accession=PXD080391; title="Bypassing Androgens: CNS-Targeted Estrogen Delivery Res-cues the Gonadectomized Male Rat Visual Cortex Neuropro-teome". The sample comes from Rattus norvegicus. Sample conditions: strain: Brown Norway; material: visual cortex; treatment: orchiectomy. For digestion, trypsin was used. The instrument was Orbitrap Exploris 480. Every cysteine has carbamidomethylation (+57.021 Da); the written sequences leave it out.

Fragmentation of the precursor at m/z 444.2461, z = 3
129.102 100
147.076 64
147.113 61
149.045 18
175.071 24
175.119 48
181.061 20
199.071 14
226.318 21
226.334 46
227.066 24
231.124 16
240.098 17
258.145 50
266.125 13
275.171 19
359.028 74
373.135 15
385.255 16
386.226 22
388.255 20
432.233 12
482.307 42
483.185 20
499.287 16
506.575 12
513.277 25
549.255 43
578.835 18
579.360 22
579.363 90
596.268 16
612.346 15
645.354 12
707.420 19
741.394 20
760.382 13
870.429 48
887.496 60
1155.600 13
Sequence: SSPSKHQPPPIR
ID confidence: 99%
PTMs: none
Theoretical neutral mass: 1329.7153 Da
Precursor error: +0.9 ppm
Explained intensity: 23%
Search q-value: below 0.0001
Source protein: Dihydropyrimidinase-related protein 1 (Crmp1, Q62950)
Residues: 521-532
Organism: Rattus norvegicus
Observed mass: 1329.716 Da
Stretches of unproven order: P3-H6, P10-I11
Marked peaks: 147.076 -> a2, 175.071 -> b2, 175.119 -> y1, 385.255 -> y3, 386.226 -> y10³⁺, 482.307 -> y4, 578.835 -> y10²⁺, 579.360 -> y5, 707.420 -> y6
Probable second peptide in the scan: QDEQLQK, 2+, precursor 444.72. Ions: 147.113 -> y1, 275.171 -> y2, 373.135 -> b3, 388.255 -> y3, 645.354 -> y5, 760.382 -> y6